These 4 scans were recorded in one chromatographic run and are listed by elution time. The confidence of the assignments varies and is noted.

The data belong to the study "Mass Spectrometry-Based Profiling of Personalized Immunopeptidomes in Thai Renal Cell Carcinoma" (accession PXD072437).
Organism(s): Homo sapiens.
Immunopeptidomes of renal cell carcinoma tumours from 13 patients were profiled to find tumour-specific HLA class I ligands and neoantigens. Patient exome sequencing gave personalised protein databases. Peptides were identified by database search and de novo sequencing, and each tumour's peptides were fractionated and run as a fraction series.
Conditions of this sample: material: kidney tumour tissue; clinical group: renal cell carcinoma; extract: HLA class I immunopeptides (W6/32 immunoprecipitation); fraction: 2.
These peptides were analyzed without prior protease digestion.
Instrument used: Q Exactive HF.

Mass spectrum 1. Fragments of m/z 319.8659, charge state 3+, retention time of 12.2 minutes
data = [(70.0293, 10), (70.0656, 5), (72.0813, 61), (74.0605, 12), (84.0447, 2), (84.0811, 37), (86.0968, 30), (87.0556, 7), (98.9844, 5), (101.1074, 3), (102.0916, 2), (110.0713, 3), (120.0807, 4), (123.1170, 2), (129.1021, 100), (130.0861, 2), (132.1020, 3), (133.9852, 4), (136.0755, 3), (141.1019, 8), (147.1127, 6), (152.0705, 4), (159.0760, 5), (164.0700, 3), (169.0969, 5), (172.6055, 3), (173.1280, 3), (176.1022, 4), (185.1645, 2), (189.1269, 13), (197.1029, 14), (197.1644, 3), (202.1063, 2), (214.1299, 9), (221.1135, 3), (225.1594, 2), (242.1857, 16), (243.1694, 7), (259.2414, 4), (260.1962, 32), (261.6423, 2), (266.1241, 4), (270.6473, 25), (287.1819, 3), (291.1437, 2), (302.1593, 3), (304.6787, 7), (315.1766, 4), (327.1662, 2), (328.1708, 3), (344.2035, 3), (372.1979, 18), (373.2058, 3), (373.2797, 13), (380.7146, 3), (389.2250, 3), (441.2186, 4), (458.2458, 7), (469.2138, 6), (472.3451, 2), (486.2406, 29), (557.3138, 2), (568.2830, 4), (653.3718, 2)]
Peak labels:
- immonium V, 72.0813
- immonium K-NH3, 84.0811
- y2, 260.1962
- immonium L/I, 86.0968
- b5, 486.2406
- b4, 372.1979
- y2-H2O, 242.1857
- b2-NH3, 197.1029
- y3, 373.2797
- immonium T, 74.0605
- b2, 214.1299
- immonium N, 87.0556
- a5, 458.2458
- y2-NH3, 243.1694
- b5-NH3, 469.2138
- b6-NH3, 568.2830
- b3, 315.1766
- a4, 344.2035
- a3, 287.1819
- y1, 132.1020
- immonium K, 101.1074
- y4, 472.3451
Possible identities:
1. GRTGNVLKL [firm]
Modified residues: none
Elemental formula: C41H76N14O12
Intensity explained: 54%
Observed mass: 956.576 Da

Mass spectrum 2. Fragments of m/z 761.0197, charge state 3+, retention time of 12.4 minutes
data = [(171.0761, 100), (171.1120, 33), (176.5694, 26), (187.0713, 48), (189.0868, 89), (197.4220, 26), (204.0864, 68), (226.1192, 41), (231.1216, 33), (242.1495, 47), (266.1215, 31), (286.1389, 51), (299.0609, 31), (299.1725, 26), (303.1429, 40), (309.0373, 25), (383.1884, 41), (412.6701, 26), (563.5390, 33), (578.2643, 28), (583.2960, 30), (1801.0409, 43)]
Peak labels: nothing assigned
Possible identities: no reliable match
Observed mass: 2280.037 Da

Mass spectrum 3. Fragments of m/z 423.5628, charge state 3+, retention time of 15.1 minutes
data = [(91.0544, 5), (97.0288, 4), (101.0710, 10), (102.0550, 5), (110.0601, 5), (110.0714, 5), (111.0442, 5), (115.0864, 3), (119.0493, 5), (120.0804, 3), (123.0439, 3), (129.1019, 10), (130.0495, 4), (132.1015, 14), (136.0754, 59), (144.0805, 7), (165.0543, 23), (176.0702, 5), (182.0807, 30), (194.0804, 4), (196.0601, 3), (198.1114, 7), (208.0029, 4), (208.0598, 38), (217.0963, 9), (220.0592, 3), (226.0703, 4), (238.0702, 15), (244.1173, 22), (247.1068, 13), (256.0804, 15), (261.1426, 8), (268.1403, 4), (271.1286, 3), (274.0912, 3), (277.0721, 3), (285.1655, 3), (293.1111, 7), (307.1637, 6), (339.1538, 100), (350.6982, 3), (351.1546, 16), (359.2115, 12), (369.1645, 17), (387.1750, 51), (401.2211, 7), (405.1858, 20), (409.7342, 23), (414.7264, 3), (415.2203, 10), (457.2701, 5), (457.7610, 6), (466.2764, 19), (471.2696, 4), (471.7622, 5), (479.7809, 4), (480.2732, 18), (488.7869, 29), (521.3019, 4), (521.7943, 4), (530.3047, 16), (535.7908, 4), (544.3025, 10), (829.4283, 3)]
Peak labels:
- immonium Y, 136.0754
- y1, 182.0807
- b7^2, 480.2732
- b5^2, 359.2115
- a1, 101.0710
- b6-NH3^2, 415.2203
- b8^2, 544.3025
- y2-NH3, 293.1111
- b7-NH3^2, 471.7622
- immonium E, 102.0550
- b8-NH3^2, 535.7908
- b2-NH3, 268.1403
- b7-H2O^2, 471.2696
- b6-H2O^2, 414.7264
- b6-NH3, 829.4283
- b2, 285.1655
- b5-NH3^2, 350.6982
Possible identities:
1. QRYIRELQY [good]
Modified residues: none
Elemental formula: C57H89N17O16
Intensity explained: 25%
Observed mass: 1267.667 Da

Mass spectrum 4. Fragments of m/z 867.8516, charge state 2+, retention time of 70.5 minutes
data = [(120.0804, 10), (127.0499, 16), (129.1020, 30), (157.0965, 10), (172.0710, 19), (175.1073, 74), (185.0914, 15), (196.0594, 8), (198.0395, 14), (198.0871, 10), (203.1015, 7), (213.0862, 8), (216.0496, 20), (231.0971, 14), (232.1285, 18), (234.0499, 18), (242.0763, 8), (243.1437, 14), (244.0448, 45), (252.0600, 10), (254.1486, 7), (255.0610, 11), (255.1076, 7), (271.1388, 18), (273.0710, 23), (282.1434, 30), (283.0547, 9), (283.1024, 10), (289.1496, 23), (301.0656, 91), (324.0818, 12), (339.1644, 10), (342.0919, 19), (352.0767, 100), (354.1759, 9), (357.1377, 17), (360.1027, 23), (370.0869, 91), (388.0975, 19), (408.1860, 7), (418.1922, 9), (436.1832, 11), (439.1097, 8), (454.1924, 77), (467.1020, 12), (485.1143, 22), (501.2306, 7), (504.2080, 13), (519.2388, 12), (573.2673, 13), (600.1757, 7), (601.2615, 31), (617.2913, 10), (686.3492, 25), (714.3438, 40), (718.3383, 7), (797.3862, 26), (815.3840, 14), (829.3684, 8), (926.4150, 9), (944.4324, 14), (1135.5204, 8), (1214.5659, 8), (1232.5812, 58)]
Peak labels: nothing assigned
Possible identities: no reliable match
Observed mass: 1733.689 Da